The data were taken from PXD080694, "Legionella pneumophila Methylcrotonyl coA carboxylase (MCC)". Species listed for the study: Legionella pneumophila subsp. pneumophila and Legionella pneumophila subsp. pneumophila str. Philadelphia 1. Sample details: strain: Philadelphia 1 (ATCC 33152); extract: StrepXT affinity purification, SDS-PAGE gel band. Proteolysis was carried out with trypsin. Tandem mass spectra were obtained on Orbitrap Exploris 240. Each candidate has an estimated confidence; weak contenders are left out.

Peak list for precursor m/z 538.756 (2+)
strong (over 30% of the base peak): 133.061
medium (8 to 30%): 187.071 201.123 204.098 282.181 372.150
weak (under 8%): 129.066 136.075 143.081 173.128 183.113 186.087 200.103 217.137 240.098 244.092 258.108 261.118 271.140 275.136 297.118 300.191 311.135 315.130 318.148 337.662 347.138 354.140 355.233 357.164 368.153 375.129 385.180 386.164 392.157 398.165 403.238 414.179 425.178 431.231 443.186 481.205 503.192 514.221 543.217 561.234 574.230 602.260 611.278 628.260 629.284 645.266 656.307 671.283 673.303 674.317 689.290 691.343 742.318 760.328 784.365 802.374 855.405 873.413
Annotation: y(1) +N (133.061); y(2) +A (204.098); y(3) +A (275.136); b(2) +IS (201.123); b(3) +V (300.191); b(4) +M (431.231); b(7) +GGE (674.317); b(8) +Q (802.374); b(9) +A (873.413); y(2)-H2O (186.087); y(2)-NH3 (187.071); y(3)-NH3 (258.108); y(4)-H2O (385.180); y(4)-NH3 (386.164); y(5)-H2O (514.221); b(2)-H2O (183.113); b(3)-H2O (282.181); b(7)-H2O (656.307); b(8)-H2O (784.365); b(9)-H2O (855.405); a(2) (173.128); a(4) (403.238); internal AA (143.081); internal QA (200.103); internal GGE (244.092); internal QAA (271.140); internal GEQ-H2O (297.118); internal GEQ (315.130); internal SVM (318.148); internal GGEQ (372.150)
Best hit: ISVMGGEQAAN - firm, 99%
Matched intensity: 74% | Bonds covered: 7 of 10 | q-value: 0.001 | Source protein: Propionyl CoA carboxylase beta subunit (lpg1827, Q5ZUH1) | Position in protein: 442-452 | Protein's organism: Legionella pneumophila | Cleavage: one end was not made by the enzyme | Order not fixed by the main ion series: I1-S2, G5-E7